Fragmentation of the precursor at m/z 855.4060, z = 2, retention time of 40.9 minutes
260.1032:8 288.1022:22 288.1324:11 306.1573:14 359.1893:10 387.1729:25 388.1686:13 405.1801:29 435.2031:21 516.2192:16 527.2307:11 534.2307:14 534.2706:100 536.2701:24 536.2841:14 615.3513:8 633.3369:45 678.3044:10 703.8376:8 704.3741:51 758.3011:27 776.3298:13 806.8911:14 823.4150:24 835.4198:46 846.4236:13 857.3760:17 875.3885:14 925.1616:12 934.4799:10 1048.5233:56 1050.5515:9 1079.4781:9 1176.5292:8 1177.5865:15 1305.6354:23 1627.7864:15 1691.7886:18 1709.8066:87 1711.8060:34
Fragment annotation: b3-H2O = 288.1022, y2 = 306.1573, b4-H2O = 387.1729, b4 = 405.1801, y3 = 435.2031, b5-H2O = 516.2192, b5 = 534.2307, y4 = 534.2706, y5 = 633.3369, y6 = 704.3741, b7-H2O = 758.3011, b7 = 776.3298, y7 = 835.4198, b8-H2O = 857.3760, b8 = 875.3885, y8 = 934.4799, y9 = 1048.5233, b11 = 1176.5292, y11 = 1305.6354, prec = 1709.8066
Putative peptide: GM[Oxidation]TVEQNVMAVVEMR (99%)
Molecular formula: C69H120N20O24S3
Calculated mass: 1708.7946 Da
Error: +1.6 ppm
Cleavages seen: 10 of 14
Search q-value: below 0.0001
Protein match: Lipopolysaccharide export system ATP-binding protein LptB (CCNA_03714, A0A0H3CCX7)
Precursor neutral mass: 1708.797 Da
Residues whose order the peaks leave open: G1-V4, M14-R15

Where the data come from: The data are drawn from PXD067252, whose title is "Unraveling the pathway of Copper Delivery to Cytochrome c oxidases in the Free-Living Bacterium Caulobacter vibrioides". Sample from Caulobacter vibrioides NA1000. Conditions of this sample: strain: NA1000; material: whole cells. Proteins were cut into peptides with trypsin. The instrument was timsTOF Pro.